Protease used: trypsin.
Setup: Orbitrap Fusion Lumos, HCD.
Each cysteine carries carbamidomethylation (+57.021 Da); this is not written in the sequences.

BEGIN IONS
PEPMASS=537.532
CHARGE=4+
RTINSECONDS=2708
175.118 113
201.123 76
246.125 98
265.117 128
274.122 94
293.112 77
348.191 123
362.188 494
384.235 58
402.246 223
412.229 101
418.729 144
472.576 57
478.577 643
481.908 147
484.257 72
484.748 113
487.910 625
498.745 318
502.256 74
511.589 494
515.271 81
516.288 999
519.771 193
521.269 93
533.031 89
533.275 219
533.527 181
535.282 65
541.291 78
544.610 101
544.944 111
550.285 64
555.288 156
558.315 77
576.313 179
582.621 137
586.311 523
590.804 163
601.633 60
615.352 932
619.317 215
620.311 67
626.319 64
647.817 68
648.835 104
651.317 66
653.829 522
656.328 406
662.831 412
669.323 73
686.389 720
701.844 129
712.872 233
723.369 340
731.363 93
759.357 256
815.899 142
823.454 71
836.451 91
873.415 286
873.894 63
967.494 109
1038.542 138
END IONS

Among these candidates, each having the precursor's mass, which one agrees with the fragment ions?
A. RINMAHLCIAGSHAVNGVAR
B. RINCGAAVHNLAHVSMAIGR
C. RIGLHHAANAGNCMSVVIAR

A: RINMAHLCIAGSHAVNGVAR. Matched fragment ions of the b and y series: 34 for A, 5 for B and 1 for C.

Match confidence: almost certain, 99%
Fragment ions: 175.118 y1 | 246.125 LC-28 internal | 274.122 LC internal | 362.188 b6^2 | 384.235 b3 | 402.246 y4 | 412.229 y8^2 | 418.729 b7^2 | 484.257 y10^2 | 487.910 b13^3 | 498.745 b8^2 | 511.589 b14^3 | 515.271 b4 | 516.288 y5 | 519.771 y11^2 | 521.269 y15^3 | 533.031 parent-18^4 | 533.275 parent-17^4 | 533.527 parent-17^4+i | 544.610 b15^3 | 544.944 y16^3 | 555.288 b9^2 | 558.315 a5 | 576.313 y12^2 | 582.621 b16^3 | 586.311 b5 | 590.804 b10^2 | 601.633 b17^3 | 615.352 y6 | 619.317 b11^2 | 647.817 y13-17^2 | 653.829 b12-18^2 | 656.328 y13^2 | 662.831 b12^2 | 686.389 y7 | 712.872 y14^2 | 723.369 b6 | 731.363 b13^2 | 823.454 y8 | 836.451 b7 | 967.494 y10 | 1038.542 y11